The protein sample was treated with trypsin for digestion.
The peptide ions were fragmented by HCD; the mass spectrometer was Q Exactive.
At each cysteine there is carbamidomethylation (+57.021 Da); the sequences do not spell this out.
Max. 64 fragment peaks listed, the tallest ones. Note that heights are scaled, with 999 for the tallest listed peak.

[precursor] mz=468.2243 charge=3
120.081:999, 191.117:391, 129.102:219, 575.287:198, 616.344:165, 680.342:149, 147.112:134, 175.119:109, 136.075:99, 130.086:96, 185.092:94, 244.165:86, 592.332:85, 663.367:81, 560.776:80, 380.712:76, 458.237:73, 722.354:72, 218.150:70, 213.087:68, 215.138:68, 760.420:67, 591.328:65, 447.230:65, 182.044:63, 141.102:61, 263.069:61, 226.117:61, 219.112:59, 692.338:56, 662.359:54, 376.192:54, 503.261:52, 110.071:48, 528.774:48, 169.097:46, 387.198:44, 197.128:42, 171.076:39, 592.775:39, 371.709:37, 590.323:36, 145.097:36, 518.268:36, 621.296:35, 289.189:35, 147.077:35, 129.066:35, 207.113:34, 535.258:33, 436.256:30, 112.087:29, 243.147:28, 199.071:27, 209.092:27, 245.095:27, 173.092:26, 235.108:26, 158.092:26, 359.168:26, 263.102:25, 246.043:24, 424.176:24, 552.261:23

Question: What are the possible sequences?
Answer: AFDM[+15.9949]NKPM[+15.9949]FAAK - secure, 99%

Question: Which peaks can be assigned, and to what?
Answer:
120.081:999 imm. F, 191.117:391 a2, 129.102:219 y1-H2O, 575.287:198 unknown, 616.344:165 y6-CH4SO, 680.342:149 y6, 147.112:134 y1, 175.119:109 unknown, 136.075:99 unknown, 130.086:96 y1-NH3, 185.092:94 unknown, 244.165:86 unknown, 592.332:85 unknown, 663.367:81 unknown, 560.776:80 y10-CH4SO^2+, 380.712:76 unknown, 458.237:73 unknown, 722.354:72 unknown, 218.150:70 y2, 213.087:68 unknown, 215.138:68 unknown, 760.420:67 unknown, 591.328:65 unknown, 447.230:65 unknown, 182.044:63 unknown, 141.102:61 unknown, 263.069:61 internal-DM[+15.9949], 226.117:61 unknown, 219.112:59 b2, 692.338:56 unknown, 662.359:54 unknown, 376.192:54 unknown, 503.261:52 y9-CH4SO^2+, 110.071:48 unknown, 528.774:48 unknown, 169.097:46 unknown, 387.198:44 unknown, 197.128:42 unknown, 171.076:39 unknown, 592.775:39 y10^2+, 371.709:37 unknown, 590.323:36 unknown, 145.097:36 y3^2+, 518.268:36 unknown, 621.296:35 unknown, 289.189:35 y3, 147.077:35 unknown, 129.066:35 unknown, 207.113:34 unknown, 535.258:33 y9^2+, 436.256:30 y4, 112.087:29 unknown, 243.147:28 internal-NK, 199.071:27 unknown, 209.092:27 unknown, 245.095:27 internal-PM[+15.9949], 173.092:26 unknown, 235.108:26 internal-FD-CO, 158.092:26 unknown, 359.168:26 unknown, 263.102:25 internal-FD, 246.043:24 unknown, 424.176:24 unknown, 552.261:23 unknown

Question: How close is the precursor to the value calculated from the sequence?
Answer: Taking 468.2213 as the calculated m/z, the error equals +6.4 ppm.

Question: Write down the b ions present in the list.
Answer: b2.

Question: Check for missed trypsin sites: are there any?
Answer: No missed sites.